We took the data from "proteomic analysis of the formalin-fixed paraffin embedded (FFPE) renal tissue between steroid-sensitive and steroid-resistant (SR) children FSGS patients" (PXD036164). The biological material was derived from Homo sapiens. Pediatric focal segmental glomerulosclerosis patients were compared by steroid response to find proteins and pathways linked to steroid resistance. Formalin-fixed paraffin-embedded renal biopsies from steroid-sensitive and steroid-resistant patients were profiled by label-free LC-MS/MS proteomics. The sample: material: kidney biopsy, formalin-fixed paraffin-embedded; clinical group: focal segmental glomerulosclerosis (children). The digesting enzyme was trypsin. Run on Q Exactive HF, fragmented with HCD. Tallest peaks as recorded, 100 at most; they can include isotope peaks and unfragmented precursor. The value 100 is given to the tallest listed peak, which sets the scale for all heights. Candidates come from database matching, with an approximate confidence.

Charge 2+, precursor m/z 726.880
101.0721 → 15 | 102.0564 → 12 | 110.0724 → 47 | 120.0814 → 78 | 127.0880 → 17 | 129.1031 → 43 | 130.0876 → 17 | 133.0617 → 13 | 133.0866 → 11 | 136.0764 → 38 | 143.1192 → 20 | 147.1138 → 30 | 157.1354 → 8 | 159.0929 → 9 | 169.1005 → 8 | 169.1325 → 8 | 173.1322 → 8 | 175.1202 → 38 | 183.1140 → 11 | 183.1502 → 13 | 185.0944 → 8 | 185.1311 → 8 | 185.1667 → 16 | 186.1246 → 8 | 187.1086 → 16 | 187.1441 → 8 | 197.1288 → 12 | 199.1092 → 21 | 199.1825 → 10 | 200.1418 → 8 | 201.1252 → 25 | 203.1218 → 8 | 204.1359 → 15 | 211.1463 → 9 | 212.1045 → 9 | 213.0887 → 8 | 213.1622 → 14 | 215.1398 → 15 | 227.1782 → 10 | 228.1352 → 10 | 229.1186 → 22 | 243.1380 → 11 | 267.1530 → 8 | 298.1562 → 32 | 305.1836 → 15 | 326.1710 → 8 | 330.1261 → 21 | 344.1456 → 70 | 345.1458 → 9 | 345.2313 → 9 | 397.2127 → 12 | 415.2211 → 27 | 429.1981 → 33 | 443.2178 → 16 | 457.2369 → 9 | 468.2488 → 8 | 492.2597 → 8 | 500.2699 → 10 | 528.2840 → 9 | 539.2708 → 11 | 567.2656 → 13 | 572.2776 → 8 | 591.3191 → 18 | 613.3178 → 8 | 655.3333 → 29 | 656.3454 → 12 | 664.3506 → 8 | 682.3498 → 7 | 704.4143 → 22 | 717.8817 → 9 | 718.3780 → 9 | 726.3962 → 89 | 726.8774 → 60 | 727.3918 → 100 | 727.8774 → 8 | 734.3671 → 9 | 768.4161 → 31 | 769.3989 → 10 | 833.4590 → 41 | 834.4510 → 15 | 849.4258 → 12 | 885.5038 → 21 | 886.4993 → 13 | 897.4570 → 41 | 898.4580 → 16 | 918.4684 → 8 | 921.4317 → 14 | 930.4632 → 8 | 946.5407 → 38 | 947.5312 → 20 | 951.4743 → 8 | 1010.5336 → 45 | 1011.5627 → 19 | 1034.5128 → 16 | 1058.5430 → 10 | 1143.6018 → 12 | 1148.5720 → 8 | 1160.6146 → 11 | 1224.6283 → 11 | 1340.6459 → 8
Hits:
- IDDVLELYM[Oxidation]GIR [0.99]
Modified residues: oxidation on M9 | Elemental formula: C64H105N15O21S | Matched intensity: 33% | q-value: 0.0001 | Taxon: Homo sapiens | Measured neutral mass: 1451.745 Da | Residues the ladder does not order: I1-D2, G10-I11
Annotation: 102.0564 imm E, 136.0764 imm Y, 175.1202 y1, 201.1252 a2, 229.1186 b2, 344.1456 b3, 345.1458 b3 iso1, 345.2313 y3, 415.2211 a4, 443.2178 b4, 492.2597 y4, 655.3333 y5, 704.4143 y6-CH4SO, 717.8817 parent-H2O(2+), 718.3780 parent-H2O(2+) iso1, 726.8774 parent(2+), 768.4161 y6, 833.4590 y7-CH4SO, 897.4570 y7, 898.4580 y7 iso1, 946.5407 y8-CH4SO, 1010.5336 y8, 1224.6283 y10